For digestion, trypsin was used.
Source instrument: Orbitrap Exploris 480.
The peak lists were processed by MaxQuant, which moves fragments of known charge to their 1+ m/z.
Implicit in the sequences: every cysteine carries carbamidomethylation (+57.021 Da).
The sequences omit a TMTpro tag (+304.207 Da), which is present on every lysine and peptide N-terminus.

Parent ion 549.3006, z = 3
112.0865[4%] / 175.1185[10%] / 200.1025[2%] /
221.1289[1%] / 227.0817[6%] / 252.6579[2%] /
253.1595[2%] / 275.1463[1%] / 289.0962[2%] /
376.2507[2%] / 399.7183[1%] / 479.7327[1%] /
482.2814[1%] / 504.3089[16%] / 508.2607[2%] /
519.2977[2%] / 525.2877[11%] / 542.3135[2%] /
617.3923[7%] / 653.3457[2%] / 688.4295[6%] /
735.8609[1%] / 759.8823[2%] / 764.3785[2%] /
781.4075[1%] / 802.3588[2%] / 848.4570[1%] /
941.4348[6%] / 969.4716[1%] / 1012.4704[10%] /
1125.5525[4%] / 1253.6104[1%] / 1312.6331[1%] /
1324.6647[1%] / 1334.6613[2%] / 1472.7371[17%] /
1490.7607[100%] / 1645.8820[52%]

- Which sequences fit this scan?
  AQIACQQPNRR
Posterior probability: 99%
Lower-ranked matches: none in contention

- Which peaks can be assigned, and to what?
  1645.8820 is precursor, 504.3089 is b(2), 525.2877 is y(4)-NH3, 175.1185 is y(1), 1012.4704 is y(8)-NH3, 617.3923 is b(3), 941.4348 is y(7)-NH3, 688.4295 is b(4), 1125.5525 is y(9)-NH3, 112.0865 is imm. R-NH3, 376.2507 is b(1), 542.3135 is y(4), 653.3457 is y(5)-NH3, 479.7327 is y(7) 2+, 781.4075 is y(6)-NH3, 1253.6104 is y(10)-NH3, 848.4570 is b(5), 399.7183 is y(6) 2+

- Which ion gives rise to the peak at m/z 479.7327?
  The m/z 479.7327 peak is y(7) 2+, meaning the last 7 residues (CQQPNRR), charge 2+.